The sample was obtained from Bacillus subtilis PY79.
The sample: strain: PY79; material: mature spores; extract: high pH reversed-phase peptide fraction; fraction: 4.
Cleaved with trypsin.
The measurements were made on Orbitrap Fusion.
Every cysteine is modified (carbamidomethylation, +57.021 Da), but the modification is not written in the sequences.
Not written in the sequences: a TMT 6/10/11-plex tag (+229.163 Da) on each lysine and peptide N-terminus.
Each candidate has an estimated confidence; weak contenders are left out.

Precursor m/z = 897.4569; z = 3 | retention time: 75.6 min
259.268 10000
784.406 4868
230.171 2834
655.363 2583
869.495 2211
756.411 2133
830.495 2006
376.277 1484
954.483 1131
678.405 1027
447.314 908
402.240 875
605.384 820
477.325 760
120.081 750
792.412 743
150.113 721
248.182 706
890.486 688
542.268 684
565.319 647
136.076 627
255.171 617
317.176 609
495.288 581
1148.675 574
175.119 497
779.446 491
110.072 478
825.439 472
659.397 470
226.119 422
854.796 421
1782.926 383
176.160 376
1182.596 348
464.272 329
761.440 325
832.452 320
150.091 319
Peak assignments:
mz,ion
376.277,y1
477.325,y2
605.384,y3
830.495,y5
464.272,b2
565.319,b3
678.405,b4
825.439,b5
954.483,b6
761.440,b5-CH4SO
890.486,b6-CH4SO
136.076,imm Y
230.171,intact tag
Leading candidate: YATLM[+15.9949]EWN[+0.9840]NVDYLPQQTK at M+1, 45% / YATLM[+15.9949]EWNN[+0.9840]VDYLPQQTK at M+1, 40%
Precursor neutral mass: 2689.349 Da (M+1 peak)